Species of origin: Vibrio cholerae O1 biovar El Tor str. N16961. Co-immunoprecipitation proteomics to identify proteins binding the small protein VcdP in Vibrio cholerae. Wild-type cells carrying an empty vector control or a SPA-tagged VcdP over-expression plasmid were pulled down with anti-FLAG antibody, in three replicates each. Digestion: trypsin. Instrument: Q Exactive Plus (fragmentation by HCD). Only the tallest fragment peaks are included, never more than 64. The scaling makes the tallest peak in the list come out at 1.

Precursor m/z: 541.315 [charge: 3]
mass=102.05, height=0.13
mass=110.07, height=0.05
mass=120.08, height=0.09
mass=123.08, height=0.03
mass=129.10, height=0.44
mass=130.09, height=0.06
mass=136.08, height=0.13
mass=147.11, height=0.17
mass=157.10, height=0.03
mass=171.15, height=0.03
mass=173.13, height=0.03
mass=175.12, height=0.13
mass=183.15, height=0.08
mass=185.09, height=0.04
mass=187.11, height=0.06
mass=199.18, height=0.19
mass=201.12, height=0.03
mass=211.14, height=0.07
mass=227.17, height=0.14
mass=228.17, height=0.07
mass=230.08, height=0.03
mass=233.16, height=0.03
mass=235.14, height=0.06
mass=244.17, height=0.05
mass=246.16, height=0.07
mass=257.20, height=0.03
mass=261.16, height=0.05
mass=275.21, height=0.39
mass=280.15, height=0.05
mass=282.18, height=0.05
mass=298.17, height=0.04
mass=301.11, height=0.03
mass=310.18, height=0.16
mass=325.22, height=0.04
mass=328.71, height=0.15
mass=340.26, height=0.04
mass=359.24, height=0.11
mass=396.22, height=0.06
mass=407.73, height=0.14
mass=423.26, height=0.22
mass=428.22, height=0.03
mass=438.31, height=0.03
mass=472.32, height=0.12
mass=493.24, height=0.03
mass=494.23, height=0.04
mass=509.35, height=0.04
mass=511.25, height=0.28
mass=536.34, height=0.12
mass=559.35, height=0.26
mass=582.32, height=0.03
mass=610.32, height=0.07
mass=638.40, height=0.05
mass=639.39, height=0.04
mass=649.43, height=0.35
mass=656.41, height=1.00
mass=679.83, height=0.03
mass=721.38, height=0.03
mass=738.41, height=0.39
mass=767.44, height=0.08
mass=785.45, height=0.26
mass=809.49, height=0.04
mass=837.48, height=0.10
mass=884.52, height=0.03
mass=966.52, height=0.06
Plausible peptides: {"KVPLANDVEPSLIAR": 0.99}
PTMs: none; Theoretical neutral mass: 1620.9199 Da
Peak assignments: 102.05 -> imm(E); 157.10 -> internal PS-CO; 173.13 -> internal SL-CO; 175.12 -> y1; 185.09 -> internal PS; 199.18 -> internal LI-CO; 201.12 -> internal SL; 211.14 -> b2-NH3; 227.17 -> internal LI; 228.17 -> b2; 230.08 -> internal ND; 246.16 -> y2; 282.18 -> internal PLA; 298.17 -> internal PSL; 301.11 -> internal AND; 325.22 -> b3; 328.71 -> y6^2; 359.24 -> y3; 396.22 -> internal PLAN; 438.31 -> b4; 472.32 -> y4; 509.35 -> b5; 511.25 -> internal PLAND; 559.35 -> y5; 610.32 -> internal PLANDV; 638.40 -> y6-H2O; 639.39 -> y6-NH3; 656.41 -> y6; 721.38 -> b7-NH3; 738.41 -> b7; 767.44 -> y7-H2O; 785.45 -> y7; 809.49 -> a8; 837.48 -> b8; 884.52 -> y8; 966.52 -> b9